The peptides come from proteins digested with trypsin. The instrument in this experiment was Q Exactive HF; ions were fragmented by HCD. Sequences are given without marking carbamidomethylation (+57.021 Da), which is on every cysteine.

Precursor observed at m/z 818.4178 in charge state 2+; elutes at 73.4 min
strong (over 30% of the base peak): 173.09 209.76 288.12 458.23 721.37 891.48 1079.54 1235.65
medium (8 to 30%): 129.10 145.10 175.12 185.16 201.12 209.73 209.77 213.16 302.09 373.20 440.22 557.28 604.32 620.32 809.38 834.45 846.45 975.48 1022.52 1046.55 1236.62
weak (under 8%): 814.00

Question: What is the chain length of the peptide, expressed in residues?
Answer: 17 residues long.

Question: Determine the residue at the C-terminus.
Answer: Lysine, written K.

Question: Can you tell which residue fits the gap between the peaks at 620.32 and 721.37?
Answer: Difference 101.05, in line with threonine (T) (residue mass 101.05).

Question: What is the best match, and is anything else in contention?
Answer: TADIGVGMGITGTEVSK
Estimated probability: 99%
Other possibilities: none close

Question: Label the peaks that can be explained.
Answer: 288.12 = b(3), 1079.54 = y(11), 891.48 = y(9), 173.09 = b(2), 458.23 = b(5), 721.37 = y(7), 1022.52 = y(10), 145.10 = a(2), 440.22 = b(5)-18, 129.10 = y(1)-18, 373.20 = int. ITGT, 834.45 = y(8), 620.32 = y(6)